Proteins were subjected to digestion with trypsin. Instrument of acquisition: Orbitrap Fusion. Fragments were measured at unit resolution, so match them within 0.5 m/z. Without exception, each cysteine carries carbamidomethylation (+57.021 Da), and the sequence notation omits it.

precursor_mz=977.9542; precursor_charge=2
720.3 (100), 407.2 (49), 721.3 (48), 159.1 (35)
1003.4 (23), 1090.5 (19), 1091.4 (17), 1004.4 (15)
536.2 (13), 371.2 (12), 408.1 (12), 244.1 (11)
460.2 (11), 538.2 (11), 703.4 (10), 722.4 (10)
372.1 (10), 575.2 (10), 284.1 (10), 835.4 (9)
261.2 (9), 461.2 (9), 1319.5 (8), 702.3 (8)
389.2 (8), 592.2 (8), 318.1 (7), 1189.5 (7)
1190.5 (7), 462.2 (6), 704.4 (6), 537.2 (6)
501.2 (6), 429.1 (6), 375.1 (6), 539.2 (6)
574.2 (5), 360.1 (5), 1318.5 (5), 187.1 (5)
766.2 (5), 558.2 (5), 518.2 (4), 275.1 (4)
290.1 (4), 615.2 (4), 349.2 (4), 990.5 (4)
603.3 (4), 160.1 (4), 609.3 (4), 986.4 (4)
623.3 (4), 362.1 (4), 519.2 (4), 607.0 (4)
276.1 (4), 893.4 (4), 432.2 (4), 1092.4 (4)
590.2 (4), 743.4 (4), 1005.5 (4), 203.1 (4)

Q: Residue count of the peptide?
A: Number of residues: 17.

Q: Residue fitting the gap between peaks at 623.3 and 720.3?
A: Difference 97.0, in line with proline (P) (residue mass 97.1).

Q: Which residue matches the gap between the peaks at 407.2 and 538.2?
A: The gap equals 131.0 and corresponds to methionine (M), which has a residue mass of 131.0.

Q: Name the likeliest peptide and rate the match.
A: YGWMVEVSPADPSFQNK (firm)

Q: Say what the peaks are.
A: 720.3: y6, 407.2: b3, 721.3: y6 iso1, 159.1: W immonium, 1003.4: y9, 1090.5: y10, 1004.4: y9 iso1, 536.2: y4, 371.2: y3-H2O, 408.1: b3 iso1, 244.1: y2-NH3, 538.2: b4, 703.4: y6-NH3, 835.4: y7, 261.2: y2, 702.3: y6-H2O, 1189.5: y11, 1318.5: y12, 766.2: b6, 518.2: y4-H2O, 609.3: a5, 986.4: y9-NH3, 623.3: y5, 203.1: b2-H2O

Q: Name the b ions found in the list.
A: b3, b4 and b6.

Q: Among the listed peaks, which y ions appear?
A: y2, y4, y5, y6, y7, y9, y10, y11 and y12.